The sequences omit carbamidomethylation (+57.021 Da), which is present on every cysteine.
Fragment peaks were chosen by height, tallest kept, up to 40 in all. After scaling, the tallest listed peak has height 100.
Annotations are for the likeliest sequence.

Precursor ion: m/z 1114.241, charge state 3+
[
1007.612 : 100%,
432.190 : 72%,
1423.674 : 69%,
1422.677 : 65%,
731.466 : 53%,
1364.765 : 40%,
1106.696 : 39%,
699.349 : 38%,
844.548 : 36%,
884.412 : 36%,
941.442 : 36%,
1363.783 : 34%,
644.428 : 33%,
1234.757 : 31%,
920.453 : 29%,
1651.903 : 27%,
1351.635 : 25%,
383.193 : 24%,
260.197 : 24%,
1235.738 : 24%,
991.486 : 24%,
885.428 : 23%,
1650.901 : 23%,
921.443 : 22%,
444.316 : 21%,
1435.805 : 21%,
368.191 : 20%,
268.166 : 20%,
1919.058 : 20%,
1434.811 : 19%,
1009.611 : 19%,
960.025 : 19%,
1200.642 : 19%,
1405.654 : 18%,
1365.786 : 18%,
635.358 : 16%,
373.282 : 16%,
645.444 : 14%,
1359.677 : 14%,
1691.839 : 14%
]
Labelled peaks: 260.197 (y2 +LK) | 373.282 (y3 +L) | 444.316 (y4 +A) | 644.428 (y6 +SL) | 731.466 (y7 +S) | 844.548 (y8 +I) | 1007.612 (y9 +Y) | 1106.696 (y10 +V) | 1234.757 (y11 +Q) | 1363.783 (y12 +E) | 1434.811 (y13 +A) | 1650.901 (y15 +DT) | 432.190 (b5) | 699.349 (b8 +PGL) | 941.442 (b11 +GQG) | 1351.635 (b15) | 1422.677 (b16 +A) | 368.191 (b5-CH4SO) | 1405.654 (b16-NH3) | 268.166 (internal-PGL) | 383.193 (internal-PAVD) | 1423.674 (b16 iso1) | 1435.805 (y13 iso1) | 1651.903 (y15 iso1)
Proposed sequence: LGGGM[Oxidation]PGLGQGPPTDAPAVDTAEQVYISSLALLK isolated at M+1 [55%]; else LGGGM[Oxidation]PGLGQGPPTDAPAVDTAEQ[Deamidated]VYISSLALLK [30%]
From protein: 26S proteasome non-ATPase regulatory subunit 14 (Psmd14, G3I179)
Observed mass: 3339.701 Da (M+1 peak)

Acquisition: Sample from Cricetulus griseus. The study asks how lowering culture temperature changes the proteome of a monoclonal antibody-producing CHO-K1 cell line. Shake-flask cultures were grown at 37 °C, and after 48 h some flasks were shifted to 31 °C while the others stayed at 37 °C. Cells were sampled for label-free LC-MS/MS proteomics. Conditions of this sample: strain: CHO-K1 (monoclonal antibody producing); material: cells; medium: SFM-II; treatment: 37 °C (no shift). Protein digestion was performed with trypsin. Instrument used: Orbitrap Eclipse. Fragmentation used: HCD.